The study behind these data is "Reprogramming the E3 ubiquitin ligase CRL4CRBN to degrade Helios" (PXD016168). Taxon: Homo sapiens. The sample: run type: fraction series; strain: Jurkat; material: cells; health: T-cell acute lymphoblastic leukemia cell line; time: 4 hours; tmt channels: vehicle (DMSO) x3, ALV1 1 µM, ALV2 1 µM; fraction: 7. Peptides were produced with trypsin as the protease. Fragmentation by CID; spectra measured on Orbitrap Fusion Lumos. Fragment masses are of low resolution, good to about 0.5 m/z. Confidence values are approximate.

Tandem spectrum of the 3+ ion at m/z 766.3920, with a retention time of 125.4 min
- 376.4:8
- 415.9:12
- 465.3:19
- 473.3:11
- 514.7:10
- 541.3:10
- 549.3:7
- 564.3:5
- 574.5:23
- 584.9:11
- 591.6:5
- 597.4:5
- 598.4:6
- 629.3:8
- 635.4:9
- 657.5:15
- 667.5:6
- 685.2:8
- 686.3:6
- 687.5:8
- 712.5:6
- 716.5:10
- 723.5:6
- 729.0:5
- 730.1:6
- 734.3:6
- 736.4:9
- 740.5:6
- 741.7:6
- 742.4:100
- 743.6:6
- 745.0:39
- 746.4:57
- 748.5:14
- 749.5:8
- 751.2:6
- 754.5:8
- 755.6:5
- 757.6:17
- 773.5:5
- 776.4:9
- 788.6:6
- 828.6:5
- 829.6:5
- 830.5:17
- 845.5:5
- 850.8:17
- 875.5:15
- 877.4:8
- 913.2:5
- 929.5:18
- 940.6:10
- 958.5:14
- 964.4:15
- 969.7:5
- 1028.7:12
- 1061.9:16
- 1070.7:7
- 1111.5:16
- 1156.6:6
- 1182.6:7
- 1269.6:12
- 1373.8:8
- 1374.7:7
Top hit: (+229.16)-LSNTQGVVSAFSTM(+15.99)MSVHR [0.85] / (+229.16)-LSNTQGVVSAFSTMM(+15.99)SVHR [0.15]
Modifications: a TMT 6/10/11-plex tag on the N-terminus and oxidation on M14; Molecular formula: C94[13C]4H162N27[15N]O31S2; Calculated mass: 2296.1507 Da; Intensity explained: 28%; Bond coverage: 10 of 18; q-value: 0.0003; Protein: ATP synthase peripheral stalk subunit OSCP, mitochondrial (ATP5PO, P48047); Location: 118-136; Species: Homo sapiens; Precursor neutral mass: 2296.154 Da
Interpreted peaks (top candidate): 415.9 -> b6++ | 465.3 -> b7++ | 549.3 -> b9-H2O++ | 584.9 -> b10-H2O++ | 629.3 -> y5 | 635.4 -> y11++ | 667.5 -> b11++ | 685.2 -> y12++ | 734.3 -> y13++ | 773.5 -> b5 | 776.4 -> y6 | 830.5 -> b6 | 929.5 -> b7 | 964.4 -> y8 | 1028.7 -> b8 | 1061.9 -> b18++ | 1111.5 -> y9 | 1182.6 -> y10 | 1269.6 -> y11